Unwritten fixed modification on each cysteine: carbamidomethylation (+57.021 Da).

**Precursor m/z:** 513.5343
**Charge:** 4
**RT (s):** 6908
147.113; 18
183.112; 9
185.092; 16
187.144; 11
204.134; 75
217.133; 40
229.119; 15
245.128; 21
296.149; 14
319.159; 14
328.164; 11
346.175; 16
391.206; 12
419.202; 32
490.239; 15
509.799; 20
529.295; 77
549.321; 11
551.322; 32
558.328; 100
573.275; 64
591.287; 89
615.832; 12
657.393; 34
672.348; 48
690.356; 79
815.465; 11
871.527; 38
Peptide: EGIHATVIDPFTIKPLDGK
Certainty: confident
Elemental formula: C94H151N23O28; Error: -0.9 ppm; Matched intensity: 78%; Cleavages seen: 9 of 18; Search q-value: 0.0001; Source protein: transketolase (tkt-1, O17759); Taxon: Caenorhabditis elegans; Neutral mass: 2050.108 Da; Residues whose order the peaks leave open: E1-I8, T12-I13, P15-L16
Assigned peaks: y1 147.11, y2 204.13, y3 319.16, y5 529.30, y6 657.39, y8 871.53, y9^2+ 509.80, y10^2+ 558.33, y11^2+ 615.83, y10-18^2+ 549.32, b4-18 419.20, b5-18 490.24, b6-18 591.29, b6-18^2+ 296.15, b7-18 690.36, int. PF-28 217.13, int. ID 229.12, int. PF 245.13, int. PFT-18 328.16, int. PFT 346.18

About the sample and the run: The specimen is from Caenorhabditis elegans. Recorded for this sample: material: whole animals, neuronal proteins labelled by TurboID; genotype: pkc-1(nj3) loss of function; pan-neuronal TurboID; time: young adult; extract: streptavidin-enriched proteins, total peptides. Protease: trypsin. The fragmentation method was HCD, and the measurements were made on Q Exactive HF.